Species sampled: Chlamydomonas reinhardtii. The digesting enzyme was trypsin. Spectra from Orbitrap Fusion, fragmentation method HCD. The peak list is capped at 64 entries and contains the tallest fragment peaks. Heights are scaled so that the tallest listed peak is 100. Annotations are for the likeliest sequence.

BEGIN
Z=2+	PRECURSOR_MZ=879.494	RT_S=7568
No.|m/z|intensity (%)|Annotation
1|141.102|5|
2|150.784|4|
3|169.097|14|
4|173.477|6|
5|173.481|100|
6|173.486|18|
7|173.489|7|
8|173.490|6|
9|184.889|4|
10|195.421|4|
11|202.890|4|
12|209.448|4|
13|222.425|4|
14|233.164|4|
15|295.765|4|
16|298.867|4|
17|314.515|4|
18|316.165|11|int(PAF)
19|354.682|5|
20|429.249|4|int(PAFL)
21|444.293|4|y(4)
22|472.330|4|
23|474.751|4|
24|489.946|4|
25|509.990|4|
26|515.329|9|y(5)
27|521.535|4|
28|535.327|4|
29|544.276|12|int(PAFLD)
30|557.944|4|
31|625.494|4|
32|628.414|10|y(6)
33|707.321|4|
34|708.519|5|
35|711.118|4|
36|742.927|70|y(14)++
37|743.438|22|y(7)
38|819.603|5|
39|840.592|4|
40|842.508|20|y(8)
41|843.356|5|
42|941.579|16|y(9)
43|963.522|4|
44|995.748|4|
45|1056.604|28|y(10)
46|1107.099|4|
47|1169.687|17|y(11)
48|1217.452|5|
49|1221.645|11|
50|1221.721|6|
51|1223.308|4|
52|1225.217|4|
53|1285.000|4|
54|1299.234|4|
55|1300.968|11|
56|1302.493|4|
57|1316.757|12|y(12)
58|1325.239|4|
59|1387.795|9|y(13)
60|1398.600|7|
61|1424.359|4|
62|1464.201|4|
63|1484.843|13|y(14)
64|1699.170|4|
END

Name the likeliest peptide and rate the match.
1. SSVPAFLDVVDIAGLVR, 99%

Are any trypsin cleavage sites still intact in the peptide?
Missed sites: 0.

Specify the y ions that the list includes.
y4, y5, y6, y7, y8, y9, y10, y11, y12, y13 and y14.